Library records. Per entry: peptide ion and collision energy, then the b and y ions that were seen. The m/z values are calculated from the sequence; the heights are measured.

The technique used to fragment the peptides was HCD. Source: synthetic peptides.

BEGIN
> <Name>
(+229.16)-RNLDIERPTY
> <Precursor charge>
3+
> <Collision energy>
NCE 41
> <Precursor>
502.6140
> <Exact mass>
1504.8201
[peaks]
> 182.081   19 "y_1"
> 193.639   14 "b_1^2+"
> 250.661   12 "b_2^2+"
> 283.129   10 "y_2"
> 307.203   2 "b_3^2+"
> 364.716   100 "b_4^2+"
> 380.182   15 "y_3"
> 386.271   6 "b_1"
> 421.258   11 "b_5^2+"
> 485.780   28 "b_6^2+"
> 500.314   3 "b_2"
> 536.283   11 "y_4"
> 563.830   14 "b_7^2+"
> 612.357   2 "b_8^2+"
> 613.398   2 "b_3"
> 665.325   20 "y_5"
> 728.425   13 "b_4"
> 778.409   31 "y_6"
> 841.509   2 "b_5"
> 893.436   14 "y_7"
> 970.552   8 "b_6"
> 1006.520   4 "y_8"
> 1120.563   4 "y_9"
END

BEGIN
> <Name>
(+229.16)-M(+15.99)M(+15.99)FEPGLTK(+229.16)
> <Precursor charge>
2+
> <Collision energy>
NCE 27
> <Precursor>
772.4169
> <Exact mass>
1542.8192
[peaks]
> 372.744   1 "y_5^2+"
> 376.276   26 "y_1"
> 377.206   20 "b_1"
> 477.323   17 "y_2"
> 524.241   7 "b_2"
> 590.407   3 "y_3"
> 647.429   2 "y_4"
> 671.309   6 "b_3"
> 744.482   100 "y_5"
> 800.352   46 "b_4"
> 873.524   9 "y_6"
> 1020.593   8 "y_7"
> 1067.510   4 "b_7"
> 1167.628   7 "y_8"
> 1168.558   5 "b_8"
END

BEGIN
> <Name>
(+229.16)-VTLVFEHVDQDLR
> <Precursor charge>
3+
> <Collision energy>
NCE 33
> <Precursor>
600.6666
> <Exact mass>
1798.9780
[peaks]
> 175.119   9 "y_1"
> 288.203   100 "y_2"
> 329.239   5 "b_1"
> 403.230   1 "y_3"
> 430.286   7 "b_2"
> 441.725   22 "y_7^2+"
> 506.246   4 "y_8^2+"
> 528.308   46 "b_7^2+"
> 531.289   15 "y_4"
> 543.370   27 "b_3"
> 577.842   12 "b_8^2+"
> 579.781   5 "y_9^2+"
> 629.315   3 "y_10^2+"
> 635.356   15 "b_9^2+"
> 642.439   46 "b_4"
> 646.315   36 "y_5"
> 699.385   5 "b_10^2+"
> 736.381   2 "y_12^2+"
> 745.384   36 "y_6"
> 756.898   53 "b_11^2+"
> 789.507   21 "b_5"
> 813.440   1 "b_12^2+"
> 882.443   18 "y_7"
> 918.550   46 "b_6"
> 1011.485   6 "y_8"
> 1055.609   2 "b_7"
> 1158.554   5 "y_9"
END

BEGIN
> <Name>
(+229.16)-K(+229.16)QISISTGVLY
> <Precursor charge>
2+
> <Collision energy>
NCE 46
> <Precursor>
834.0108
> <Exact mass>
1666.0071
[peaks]
> 182.081   21 "y_1"
> 295.165   12 "y_2"
> 514.847   69 "b_5^2+"
> 558.363   100 "b_6^2+"
> 587.428   74 "b_1"
> 608.887   14 "b_7^2+"
> 637.398   14 "b_8^2+"
> 715.487   69 "b_2"
> 743.474   2 "b_10^2+"
> 828.571   26 "b_3"
> 915.603   45 "b_4"
> 1028.687   10 "b_5"
> 1115.719   10 "b_6"
> 1216.767   2 "b_7"
> 1273.788   5 "b_8"
END

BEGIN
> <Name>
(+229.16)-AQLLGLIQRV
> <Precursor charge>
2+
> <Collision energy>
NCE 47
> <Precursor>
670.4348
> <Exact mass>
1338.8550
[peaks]
> 118.086   2 "y_1"
> 274.187   9 "y_2"
> 301.207   49 "b_1"
> 402.246   6 "y_3"
> 429.266   88 "b_2"
> 515.330   5 "y_4"
> 542.350   64 "b_3"
> 628.414   3 "y_5"
> 655.434   30 "b_4"
> 685.436   11 "y_6"
> 712.456   100 "b_5"
> 798.520   10 "y_7"
> 825.540   27 "b_6"
> 911.604   4 "y_8"
> 938.624   3 "b_7"
> 1039.662   5 "y_9"
END

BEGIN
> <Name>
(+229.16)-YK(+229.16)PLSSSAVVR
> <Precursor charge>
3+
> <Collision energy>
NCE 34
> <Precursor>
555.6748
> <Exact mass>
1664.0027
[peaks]
> 175.119   68 "y_1"
> 274.187   3 "y_2"
> 373.256   2 "y_3"
> 375.749   62 "b_2^2+"
> 393.234   16 "b_1"
> 424.276   2 "b_3^2+"
> 444.293   3 "y_4"
> 480.818   17 "b_4^2+"
> 524.334   10 "b_5^2+"
> 531.325   5 "y_5"
> 567.850   10 "b_6^2+"
> 611.366   27 "b_7^2+"
> 618.357   11 "y_6"
> 636.896   31 "y_10^2+"
> 646.884   100 "b_8^2+"
> 696.419   73 "b_9^2+"
> 705.389   19 "y_7"
> 745.953   24 "b_10^2+"
> 750.491   4 "b_2"
> 818.473   4 "y_8"
> 915.526   44 "y_9"
END

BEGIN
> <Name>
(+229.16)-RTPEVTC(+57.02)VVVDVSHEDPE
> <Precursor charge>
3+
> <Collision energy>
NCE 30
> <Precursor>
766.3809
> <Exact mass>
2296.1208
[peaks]
> 148.060   5 "y_1"
> 245.113   78 "y_2"
> 357.211   7 "b_4^2+"
> 360.140   15 "y_3"
> 386.271   2 "b_1"
> 406.745   5 "b_5^2+"
> 457.269   5 "b_6^2+"
> 537.284   24 "b_7^2+"
> 586.818   39 "b_8^2+"
> 626.242   7 "y_5"
> 636.353   51 "b_9^2+"
> 685.887   24 "b_10^2+"
> 713.274   7 "y_6"
> 713.414   2 "b_4"
> 743.400   100 "b_11^2+"
> 792.935   29 "b_12^2+"
> 812.342   2 "y_7"
> 812.483   2 "b_5"
> 836.451   49 "b_13^2+"
> 904.980   5 "b_14^2+"
> 927.369   5 "y_8"
> 969.501   12 "b_15^2+"
> 1026.438   7 "y_9"
> 1027.015   41 "b_16^2+"
> 1125.506   5 "y_10"
> 1172.630   5 "b_8"
END

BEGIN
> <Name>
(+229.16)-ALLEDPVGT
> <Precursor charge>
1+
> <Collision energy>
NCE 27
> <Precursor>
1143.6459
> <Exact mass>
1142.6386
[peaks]
> 301.207   3 "b_1"
> 373.208   2 "y_4"
> 414.291   7 "b_2"
> 527.375   10 "b_3"
> 656.418   16 "b_4"
> 771.445   100 "b_5"
> 843.446   1 "y_8"
> 868.498   4 "b_6"
> 967.566   14 "b_7"
> 1024.588   8 "b_8"
END

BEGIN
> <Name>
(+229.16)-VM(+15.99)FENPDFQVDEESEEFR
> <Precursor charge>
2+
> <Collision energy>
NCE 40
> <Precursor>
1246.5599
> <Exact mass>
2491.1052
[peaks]
> 175.119   43 "y_1"
> 322.187   54 "y_2"
> 329.239   85 "b_1"
> 451.230   27 "y_3"
> 476.274   17 "b_2"
> 580.273   9 "y_4"
> 623.342   6 "b_3"
> 667.305   43 "y_5"
> 752.385   10 "b_4"
> 796.347   27 "y_6"
> 866.428   18 "b_5"
> 925.390   100 "y_7"
> 1040.417   21 "y_8"
> 1078.508   10 "b_7"
> 1139.485   12 "y_9"
> 1267.544   10 "y_10"
> 1414.612   80 "y_11"
> 1626.692   30 "y_13"
> 1740.735   10 "y_14"
END

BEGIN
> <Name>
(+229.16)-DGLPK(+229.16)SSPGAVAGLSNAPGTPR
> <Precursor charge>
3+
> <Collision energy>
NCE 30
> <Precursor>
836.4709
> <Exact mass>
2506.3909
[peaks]
> 175.119   11 "y_1"
> 264.150   2 "y_5^2+"
> 272.172   27 "y_2"
> 345.197   55 "b_1"
> 373.219   4 "y_3"
> 402.219   31 "b_2"
> 430.241   3 "y_4"
> 485.310   30 "b_5^2+"
> 515.303   74 "b_3"
> 527.294   48 "y_5"
> 528.826   38 "b_6^2+"
> 572.342   100 "b_7^2+"
> 598.331   16 "y_6"
> 612.355   4 "b_4"
> 620.869   3 "b_8^2+"
> 649.379   35 "b_9^2+"
> 682.868   6 "y_15^2+"
> 684.898   81 "b_10^2+"
> 712.374   10 "y_7"
> 734.432   62 "b_11^2+"
> 769.951   34 "b_12^2+"
> 798.461   32 "b_13^2+"
> 799.406   29 "y_8"
> 855.004   16 "b_14^2+"
> 898.520   8 "b_15^2+"
> 912.490   6 "y_9"
> 948.529   1 "y_18^2+"
> 955.541   10 "b_16^2+"
> 969.511   26 "y_10"
> 991.060   12 "b_17^2+"
> 997.055   26 "y_19^2+"
> 1040.548   29 "y_11"
> 1053.597   2 "y_20^2+"
> 1056.645   3 "b_6"
> 1082.108   10 "y_21^2+"
> 1118.620   2 "b_20^2+"
> 1139.617   15 "y_12"
> 1143.677   4 "b_7"
> 1167.147   4 "b_21^2+"
> 1210.654   4 "y_13"
> 1267.675   6 "y_14"
> 1364.728   21 "y_15"
> 1368.789   1 "b_10"
> 1451.760   5 "y_16"
> 1467.857   2 "b_11"
> 1538.792   5 "y_17"
END